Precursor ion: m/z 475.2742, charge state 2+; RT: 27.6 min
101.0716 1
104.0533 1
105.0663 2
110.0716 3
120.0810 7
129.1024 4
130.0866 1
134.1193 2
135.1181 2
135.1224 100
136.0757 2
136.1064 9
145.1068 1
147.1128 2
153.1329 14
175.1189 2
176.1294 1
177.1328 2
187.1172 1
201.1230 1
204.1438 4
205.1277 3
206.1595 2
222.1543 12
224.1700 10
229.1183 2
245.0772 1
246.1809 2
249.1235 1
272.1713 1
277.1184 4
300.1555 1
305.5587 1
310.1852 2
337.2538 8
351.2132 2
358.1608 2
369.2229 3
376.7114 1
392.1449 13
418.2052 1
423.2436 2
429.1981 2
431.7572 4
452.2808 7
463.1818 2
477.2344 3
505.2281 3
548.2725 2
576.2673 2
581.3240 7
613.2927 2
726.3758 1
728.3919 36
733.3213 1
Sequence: SK(+6.02)FEDLAK(+6.02)
Match confidence: secure, 99%
Chemical formula: C30[13C]12H68N10O14 | Error: +2.0 ppm | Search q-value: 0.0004 | Taxon: Mus musculus | Neutral mass: 948.534 Da | Residues whose order the peaks leave open: none
Fragment annotation: {"153.13": "y1", "224.17": "y2", "337.25": "y3", "452.28": "y4", "581.32": "y5", "728.39": "y6", "431.76": "y7++", "222.15": "b2", "369.22": "b3", "613.29": "b5", "726.38": "b6", "135.12": "y1-H2O", "136.11": "y1-NH3", "206.16": "y2-H2O", "423.24": "y7-NH3++", "204.14": "b2-H2O", "205.13": "b2-NH3", "351.21": "b3-H2O", "201.12": "internal DL-CO", "229.12": "internal DL", "245.08": "internal ED", "249.12": "internal FE-CO", "277.12": "internal FE", "300.16": "internal DLA", "358.16": "internal EDL", "392.14": "internal FED", "429.20": "internal EDLA", "505.23": "internal FEDL", "120.08": "imm(F)"}

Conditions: Organism: Mus musculus. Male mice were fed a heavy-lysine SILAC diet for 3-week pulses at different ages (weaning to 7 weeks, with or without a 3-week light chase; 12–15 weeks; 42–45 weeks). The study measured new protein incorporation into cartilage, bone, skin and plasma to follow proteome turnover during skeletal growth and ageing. Sample conditions: treatment: pulsed SILAC heavy lysine diet. The digesting enzyme was trypsin. The fragmentation method was HCD.